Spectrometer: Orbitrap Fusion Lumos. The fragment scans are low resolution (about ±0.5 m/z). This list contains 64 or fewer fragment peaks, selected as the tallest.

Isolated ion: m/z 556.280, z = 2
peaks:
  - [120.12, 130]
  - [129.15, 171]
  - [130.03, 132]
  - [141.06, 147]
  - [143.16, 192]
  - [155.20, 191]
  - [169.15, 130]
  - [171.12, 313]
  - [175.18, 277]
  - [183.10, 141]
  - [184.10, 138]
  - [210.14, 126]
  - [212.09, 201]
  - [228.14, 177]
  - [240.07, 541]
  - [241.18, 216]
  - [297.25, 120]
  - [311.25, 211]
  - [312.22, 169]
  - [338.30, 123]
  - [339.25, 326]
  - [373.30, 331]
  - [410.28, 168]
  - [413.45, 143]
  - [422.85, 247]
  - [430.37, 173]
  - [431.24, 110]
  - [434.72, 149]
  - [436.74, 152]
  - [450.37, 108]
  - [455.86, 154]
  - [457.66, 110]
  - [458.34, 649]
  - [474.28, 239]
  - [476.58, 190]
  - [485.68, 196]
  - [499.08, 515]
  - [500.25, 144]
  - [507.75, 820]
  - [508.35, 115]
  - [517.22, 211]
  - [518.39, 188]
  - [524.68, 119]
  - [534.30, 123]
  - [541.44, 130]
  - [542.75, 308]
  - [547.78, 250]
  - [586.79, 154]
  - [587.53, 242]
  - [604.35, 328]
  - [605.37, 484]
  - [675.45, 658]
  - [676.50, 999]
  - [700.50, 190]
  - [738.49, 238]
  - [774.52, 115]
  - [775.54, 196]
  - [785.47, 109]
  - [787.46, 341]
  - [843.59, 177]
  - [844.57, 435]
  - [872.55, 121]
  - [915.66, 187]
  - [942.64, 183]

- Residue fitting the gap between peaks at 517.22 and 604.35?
  The residue mass of serine (S) is 87.03, which matches the gap of 87.13.

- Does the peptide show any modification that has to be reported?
  Affirmative: phosphorylation on S3.

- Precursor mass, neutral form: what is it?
  Mass (neutral) 1110.545 Da, computed as (m/z − 1.00728) × 2.

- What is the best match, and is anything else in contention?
  VAS[Phospho]VASSLAAR 0.99

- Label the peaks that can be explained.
  a2 143.16 | b2 171.12 | y1 175.18 | y2-H2O 228.14 | b3-H3PO4 240.07 | b3 or y7^2 338.30 | b4-H3PO4 339.25 | b5-H3PO4 410.28 | y4 430.37 | p-H3PO4^2 507.75 | b5 508.35 | y5 517.22 | y6 604.35 | y7 675.45 | y8 774.52 | y9-H3PO4 843.59

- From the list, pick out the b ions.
  b2 and b5.

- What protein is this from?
  Protocadherin-16 (DCHS1, Q96JQ0), residues 3053 to 3063.

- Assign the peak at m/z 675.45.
  Assignment for m/z 675.45: y7, i.e. the last 7 residues (ASSLAAR), charge 1+.

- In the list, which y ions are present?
  y1, y4, y5, y6, y7 and y8.